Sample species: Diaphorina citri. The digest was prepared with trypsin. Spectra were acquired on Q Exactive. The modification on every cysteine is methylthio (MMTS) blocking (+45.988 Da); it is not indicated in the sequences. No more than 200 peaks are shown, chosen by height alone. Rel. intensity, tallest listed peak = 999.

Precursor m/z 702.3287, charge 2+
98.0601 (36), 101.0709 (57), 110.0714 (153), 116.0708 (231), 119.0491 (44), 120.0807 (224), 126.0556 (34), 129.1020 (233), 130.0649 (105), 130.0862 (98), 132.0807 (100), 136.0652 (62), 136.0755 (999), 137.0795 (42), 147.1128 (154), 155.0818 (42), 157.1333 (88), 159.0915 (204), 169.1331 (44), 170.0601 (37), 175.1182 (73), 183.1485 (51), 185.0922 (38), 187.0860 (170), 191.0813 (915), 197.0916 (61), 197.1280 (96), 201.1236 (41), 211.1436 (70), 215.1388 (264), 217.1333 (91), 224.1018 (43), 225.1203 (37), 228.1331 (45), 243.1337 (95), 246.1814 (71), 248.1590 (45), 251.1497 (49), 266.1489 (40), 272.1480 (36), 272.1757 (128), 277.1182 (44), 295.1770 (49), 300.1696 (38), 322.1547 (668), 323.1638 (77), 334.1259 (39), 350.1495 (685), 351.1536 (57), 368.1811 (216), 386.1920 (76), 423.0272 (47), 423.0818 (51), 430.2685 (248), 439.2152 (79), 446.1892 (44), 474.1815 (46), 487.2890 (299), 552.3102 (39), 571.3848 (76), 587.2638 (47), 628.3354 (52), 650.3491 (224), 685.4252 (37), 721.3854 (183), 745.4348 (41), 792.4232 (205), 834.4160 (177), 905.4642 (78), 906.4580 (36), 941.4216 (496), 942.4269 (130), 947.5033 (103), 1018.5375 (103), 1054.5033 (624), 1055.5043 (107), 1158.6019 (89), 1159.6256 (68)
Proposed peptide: YWLCAAYGPSVK, probability 0.99
Mods: only the fixed ones
Calculated monoisotopic mass: 1402.6414 Da
Precursor mass error: +1.1 ppm
Share of listed intensity explained: 54%
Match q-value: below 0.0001
Observed mass: 1402.643 Da
Order not shown by the fragments: Y1-W2, P9-S10
Annotation: 129.1020 y1-H2O, 130.0862 y1-NH3, 136.0755 immonium Y, 137.0795 immonium Y iso1, 147.1128 y1, 155.0818 int(GP), 159.0915 immonium W, 185.0922 int(PS), 246.1814 y2, 272.1757 int(WL-CO), 300.1696 int(WL), 322.1547 a2, 334.1259 int(LCA), 350.1495 b2, 351.1536 b2 iso1, 430.2685 y4, 487.2890 y5, 650.3491 y6, 721.3854 y7, 792.4232 y8, 941.4216 y9, 942.4269 y9 iso1, 1054.5033 y10, 1055.5043 y10 iso1